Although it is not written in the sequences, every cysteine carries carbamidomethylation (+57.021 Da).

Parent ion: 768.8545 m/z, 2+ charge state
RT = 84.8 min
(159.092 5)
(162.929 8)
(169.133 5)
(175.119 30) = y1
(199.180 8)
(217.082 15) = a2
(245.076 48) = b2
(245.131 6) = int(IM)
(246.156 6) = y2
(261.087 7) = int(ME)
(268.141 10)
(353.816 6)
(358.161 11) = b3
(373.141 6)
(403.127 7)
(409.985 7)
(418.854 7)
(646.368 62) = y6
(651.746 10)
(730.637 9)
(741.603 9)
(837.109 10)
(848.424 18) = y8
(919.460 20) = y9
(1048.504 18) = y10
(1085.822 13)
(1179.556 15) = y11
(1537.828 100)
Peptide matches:
1. DEIMEASDGIMVAR (confidence 0.99)
Modifications: none | Calculated monoisotopic mass: 1535.6960 Da | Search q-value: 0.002 | Peptide ends: one end was not made by the enzyme

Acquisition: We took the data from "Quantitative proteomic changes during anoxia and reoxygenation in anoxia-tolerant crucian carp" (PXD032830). Tissue lysis, acetone precipitation, reduction and alkylation, trypsin digestion, ZipTip C18 cleanup; nano-LC on a 50 cm PepMap C18 column with a Q Exactive, data-dependent top-10 HCD, label-free quantification. Recorded for this sample: organism: Carassius carassius. Proteins were cut into peptides with trypsin. The spectra were recorded on Q Exactive.